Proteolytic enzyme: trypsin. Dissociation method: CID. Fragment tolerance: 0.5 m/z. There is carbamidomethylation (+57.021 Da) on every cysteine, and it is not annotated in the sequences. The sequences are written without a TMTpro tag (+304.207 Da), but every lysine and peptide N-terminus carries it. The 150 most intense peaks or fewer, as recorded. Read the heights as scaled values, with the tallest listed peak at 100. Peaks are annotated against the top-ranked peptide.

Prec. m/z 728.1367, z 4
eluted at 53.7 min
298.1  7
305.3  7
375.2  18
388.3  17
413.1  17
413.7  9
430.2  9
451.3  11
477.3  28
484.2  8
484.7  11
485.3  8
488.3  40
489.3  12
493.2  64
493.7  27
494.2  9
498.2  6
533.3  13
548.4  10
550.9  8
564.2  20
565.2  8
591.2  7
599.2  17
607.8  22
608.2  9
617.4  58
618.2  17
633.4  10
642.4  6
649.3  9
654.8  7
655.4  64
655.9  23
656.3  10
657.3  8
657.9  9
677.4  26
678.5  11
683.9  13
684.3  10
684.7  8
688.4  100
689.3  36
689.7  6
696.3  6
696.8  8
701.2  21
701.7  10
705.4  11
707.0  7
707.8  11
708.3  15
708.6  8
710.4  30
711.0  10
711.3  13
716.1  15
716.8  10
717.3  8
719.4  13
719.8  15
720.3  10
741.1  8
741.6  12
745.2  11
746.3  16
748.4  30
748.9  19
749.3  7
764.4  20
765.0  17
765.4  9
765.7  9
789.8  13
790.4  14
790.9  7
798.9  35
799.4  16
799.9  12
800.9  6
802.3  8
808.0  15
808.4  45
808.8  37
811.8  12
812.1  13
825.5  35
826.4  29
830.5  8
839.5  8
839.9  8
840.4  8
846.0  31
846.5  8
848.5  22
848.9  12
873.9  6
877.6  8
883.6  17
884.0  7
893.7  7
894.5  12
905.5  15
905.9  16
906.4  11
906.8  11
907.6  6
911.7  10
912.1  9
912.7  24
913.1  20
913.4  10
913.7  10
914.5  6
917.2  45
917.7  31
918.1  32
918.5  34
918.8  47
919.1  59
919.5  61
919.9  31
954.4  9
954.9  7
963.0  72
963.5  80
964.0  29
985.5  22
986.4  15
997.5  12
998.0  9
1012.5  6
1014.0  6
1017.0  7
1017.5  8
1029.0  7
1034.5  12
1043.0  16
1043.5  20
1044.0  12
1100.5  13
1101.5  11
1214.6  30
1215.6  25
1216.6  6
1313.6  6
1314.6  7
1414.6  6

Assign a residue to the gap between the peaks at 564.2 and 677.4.
The match is leucine or isoleucine (L/I): gap 113.2, residue mass 113.1.

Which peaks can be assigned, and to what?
[(375.2, "y3+"), (477.3, "b2+"), (488.3, "y4+"), (489.3, "y4+ iso1"), (493.2, "y8++"), (564.2, "b3+"), (565.2, "b3+ iso1"), (607.8, "y10++"), (617.4, "y5+"), (618.2, "y5+ iso1"), (655.4, "b7++"), (677.4, "b4+"), (678.5, "b4+ iso1"), (683.9, "b8++"), (688.4, "y6+"), (689.3, "y6+ iso1"), (707.8, "y12++"), (748.4, "b9++"), (764.4, "b5+"), (798.9, "b10++"), (808.4, "b17+++ or y7-NH3+"), (825.5, "y7+"), (839.5, "b11-H2O++"), (846.0, "b18+++"), (848.5, "b11++"), (877.6, "b6+"), (905.5, "b12++"), (963.5, "b13++"), (985.5, "y8+"), (986.4, "y8+ iso1"), (1017.5, "y15++"), (1043.0, "b14++"), (1100.5, "y9+"), (1101.5, "y9+ iso1"), (1214.6, "y10+"), (1215.6, "y10+ iso1"), (1313.6, "y11+"), (1414.6, "y12+")]

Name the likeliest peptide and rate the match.
GDSLSLKGETVNDCHAEIISR (0.99)

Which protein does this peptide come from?
Double-stranded RNA-specific adenosine deaminase (ADAR, P55265), residues 896 to 916.

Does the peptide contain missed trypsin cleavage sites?
The number of missed sites is 1: after K7.

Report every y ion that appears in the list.
y3, y4, y5, y6, y7, y8, y9, y10, y11, y12 and y15.